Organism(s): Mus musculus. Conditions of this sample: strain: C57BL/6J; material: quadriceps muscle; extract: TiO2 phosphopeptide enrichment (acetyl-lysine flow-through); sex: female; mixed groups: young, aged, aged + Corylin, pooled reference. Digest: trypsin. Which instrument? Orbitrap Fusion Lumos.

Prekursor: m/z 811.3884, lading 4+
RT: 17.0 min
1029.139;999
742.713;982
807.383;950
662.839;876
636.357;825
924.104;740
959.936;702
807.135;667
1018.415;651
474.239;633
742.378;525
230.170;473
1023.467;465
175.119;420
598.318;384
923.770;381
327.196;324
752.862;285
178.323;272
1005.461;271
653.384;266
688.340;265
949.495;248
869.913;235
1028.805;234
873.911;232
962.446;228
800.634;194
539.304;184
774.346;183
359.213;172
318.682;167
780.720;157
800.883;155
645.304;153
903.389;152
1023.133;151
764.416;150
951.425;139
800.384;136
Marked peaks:
* 175.12 = y1
* 230.17 = intact tag
* 318.68 = y5-NH3^2
* 327.20 = y5^2
* 359.21 = b1
* 474.24 = b2
* 539.30 = y4-NH3
* 598.32 = y10^2
* 636.36 = y5-NH3
* 645.30 = b4
* 653.38 = y5
* 662.84 = y11^2
* 688.34 = b8^2
* 742.38 = y17^3
* 742.71 = y17^3 M+1
* 752.86 = b9^2
* 764.42 = y6-NH3
* 774.35 = b5
* 780.72 = y18^3
* 800.88 = b10-H2O^2
* 807.14 = precursor-NH3^4
* 807.38 = precursor-NH3^4 M+1
* 869.91 = y15^2
* 873.91 = b11^2
* 903.39 = b6
* 923.77 = y22^3
* 924.10 = y22^3 M+1
* 949.50 = y8-NH3
* 951.43 = b13-NH3^2
* 959.94 = b13^2
* 1018.42 = b7
Peptide: [+229.1629]-EDGNEEDK[+229.1629]ENQGDETQGQQPPQRR - high
Modified residues: a TMT 6/10/11-plex tag on the N-terminus and a TMT 6/10/11-plex tag on K8
Calculated monoisotopic mass: 3241.5237 Da
Error: +0.2 ppm
Share of listed intensity explained: 81%
Bonds covered: 13 of 23
Order not shown by the fragments: G3-N4, N10-Q11, G12-D13, T15-Q19, P20-R23